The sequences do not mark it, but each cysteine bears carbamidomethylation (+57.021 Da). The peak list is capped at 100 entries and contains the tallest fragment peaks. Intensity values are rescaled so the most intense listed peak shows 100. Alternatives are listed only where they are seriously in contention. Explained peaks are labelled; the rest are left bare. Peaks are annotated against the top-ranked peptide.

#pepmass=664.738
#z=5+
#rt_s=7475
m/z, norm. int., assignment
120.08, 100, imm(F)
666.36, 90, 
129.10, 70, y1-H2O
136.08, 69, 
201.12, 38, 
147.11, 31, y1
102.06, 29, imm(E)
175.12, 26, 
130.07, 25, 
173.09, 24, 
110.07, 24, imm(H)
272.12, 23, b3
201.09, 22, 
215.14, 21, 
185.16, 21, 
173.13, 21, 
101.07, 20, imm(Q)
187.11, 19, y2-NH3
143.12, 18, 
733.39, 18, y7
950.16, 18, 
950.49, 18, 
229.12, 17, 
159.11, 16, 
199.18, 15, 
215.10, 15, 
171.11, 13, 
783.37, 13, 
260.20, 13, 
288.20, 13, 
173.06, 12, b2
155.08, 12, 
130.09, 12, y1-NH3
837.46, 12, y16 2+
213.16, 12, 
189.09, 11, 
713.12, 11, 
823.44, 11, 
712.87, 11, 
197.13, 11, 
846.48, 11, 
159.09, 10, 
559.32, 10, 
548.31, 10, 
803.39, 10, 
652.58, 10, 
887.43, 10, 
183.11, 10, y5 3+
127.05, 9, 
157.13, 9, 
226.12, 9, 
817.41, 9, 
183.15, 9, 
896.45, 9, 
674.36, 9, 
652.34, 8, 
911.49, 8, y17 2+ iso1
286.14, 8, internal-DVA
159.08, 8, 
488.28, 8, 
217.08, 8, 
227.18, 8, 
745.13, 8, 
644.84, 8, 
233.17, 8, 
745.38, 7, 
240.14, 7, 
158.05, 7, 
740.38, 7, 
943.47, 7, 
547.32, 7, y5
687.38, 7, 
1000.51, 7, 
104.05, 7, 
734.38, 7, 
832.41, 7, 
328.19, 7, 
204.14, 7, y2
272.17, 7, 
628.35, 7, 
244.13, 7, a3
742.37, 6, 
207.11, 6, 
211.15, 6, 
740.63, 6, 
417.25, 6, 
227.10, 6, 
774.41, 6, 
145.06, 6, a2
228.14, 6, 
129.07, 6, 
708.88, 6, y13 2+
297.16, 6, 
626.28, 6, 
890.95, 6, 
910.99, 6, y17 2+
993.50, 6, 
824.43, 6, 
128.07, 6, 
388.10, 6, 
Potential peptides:
1) GDVAEGDLIEHFSQFGTVEKAEIIADKQSGK selected as M+1 (high, 90%)
Elemental formula: C145H228N38O51 | Calculated monoisotopic mass: 3317.6416 Da | Bond coverage: 9 of 30 | Protein: Heterogeneous nuclear ribonucleoprotein A0 (HNRNPA0, Q13151) | Residues: 107-137

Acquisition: Sampled organism(s): Homo sapiens. enzyme=trypsin. Ion dissociation was performed by HCD.